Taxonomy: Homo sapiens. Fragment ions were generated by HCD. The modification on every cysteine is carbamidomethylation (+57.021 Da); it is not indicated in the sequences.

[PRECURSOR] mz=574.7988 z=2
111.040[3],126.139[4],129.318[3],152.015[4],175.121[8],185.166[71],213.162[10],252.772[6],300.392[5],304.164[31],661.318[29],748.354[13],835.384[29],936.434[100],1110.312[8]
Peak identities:
- 175.121: y1
- 304.164: y2
- 661.318: y5
- 748.354: y6
- 835.384: y7
- 936.434: y8
- 213.162: b2
- 185.166: a2
Match: VITSSLEDER
Estimated confidence: firm
PTMs: none
Formula: C47H81N13O20
Precursor error: +9.5 ppm
Explained intensity: 89%
Protein's organism: Homo sapiens
Precursor neutral mass: 1147.583 Da
Residues whose order the peaks leave open: V1-I2, L6-D8